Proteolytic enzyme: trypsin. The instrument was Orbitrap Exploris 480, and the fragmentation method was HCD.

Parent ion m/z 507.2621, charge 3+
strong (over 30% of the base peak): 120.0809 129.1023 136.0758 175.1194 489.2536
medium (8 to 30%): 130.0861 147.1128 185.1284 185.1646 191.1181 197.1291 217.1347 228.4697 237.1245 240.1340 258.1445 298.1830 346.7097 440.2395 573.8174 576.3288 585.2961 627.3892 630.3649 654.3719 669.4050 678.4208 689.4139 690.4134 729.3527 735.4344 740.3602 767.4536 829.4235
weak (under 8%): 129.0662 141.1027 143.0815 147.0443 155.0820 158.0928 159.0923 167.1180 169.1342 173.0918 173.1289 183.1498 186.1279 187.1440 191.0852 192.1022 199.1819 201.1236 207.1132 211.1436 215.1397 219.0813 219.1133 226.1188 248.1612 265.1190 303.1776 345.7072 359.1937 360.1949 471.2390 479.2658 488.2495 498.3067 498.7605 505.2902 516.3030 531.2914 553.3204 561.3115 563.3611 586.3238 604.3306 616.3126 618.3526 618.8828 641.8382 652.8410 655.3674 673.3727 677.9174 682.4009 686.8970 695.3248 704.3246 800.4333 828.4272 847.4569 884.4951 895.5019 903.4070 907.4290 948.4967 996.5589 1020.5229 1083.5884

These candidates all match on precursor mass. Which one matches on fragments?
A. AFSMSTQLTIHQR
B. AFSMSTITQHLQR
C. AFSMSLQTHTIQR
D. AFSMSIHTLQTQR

A (AFSMSTQLTIHQR).

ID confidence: 99%
Explained peaks: 120.08 (Imm-F), 158.09 (y1-NH3), 175.12 (y1), 191.12 (a2), 219.11 (b2), 303.18 (y2), 440.24 (y3), 553.32 (y4), 654.37 (y5), 767.45 (y6), 996.56 (y8), 1083.59 (y9)